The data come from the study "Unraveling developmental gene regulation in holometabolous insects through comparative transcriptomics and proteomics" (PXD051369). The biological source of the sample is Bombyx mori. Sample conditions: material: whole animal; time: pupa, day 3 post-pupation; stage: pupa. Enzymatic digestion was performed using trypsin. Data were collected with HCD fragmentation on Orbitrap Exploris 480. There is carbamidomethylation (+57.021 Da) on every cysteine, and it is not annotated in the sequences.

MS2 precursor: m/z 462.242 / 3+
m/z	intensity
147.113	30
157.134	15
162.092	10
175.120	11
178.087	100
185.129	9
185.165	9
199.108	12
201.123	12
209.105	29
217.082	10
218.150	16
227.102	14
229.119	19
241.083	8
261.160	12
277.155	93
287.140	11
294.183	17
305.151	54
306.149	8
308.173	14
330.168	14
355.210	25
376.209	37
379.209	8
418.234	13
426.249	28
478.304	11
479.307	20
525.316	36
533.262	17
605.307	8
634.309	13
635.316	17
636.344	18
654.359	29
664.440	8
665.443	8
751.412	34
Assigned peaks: 147.113: y1 +K | 218.150: y2 +A | 355.210: y3 +H | 426.249: y4 +A | 525.316: y5 +V | 654.359: y6 +E | 751.412: y7 +P | 376.209: y7^2 | 305.151: b2 +(ac)-YV | 418.234: b3 +L | 533.262: b4 +D | 634.309: b5 +T | 201.123: y2-NH3 | 636.344: y6-H2O | 287.140: b2-H2O | 178.087: a1 | 277.155: a2 | 199.108: int(TP) | 209.105: int(AH) | 217.082: int(DT) | 227.102: int(PE) | 229.119: int(LD) | 308.173: int(VAH) | 330.168: int(LDT) | 379.209: int(VAHA) | 605.307: int(PEVAHA)
Top candidate: (ac)-YVLDTPEVAHAK (90%)
PTMs: acetylation on the N-terminus
Chemical formula: C63H97N15O20
Monoisotopic mass: 1383.7034 Da
Explained intensity: 81%
Source protein: Putative cuticle protein (BmorCPH30, C0H6I7)
Location: 34-45
Precursor neutral mass: 1383.704 Da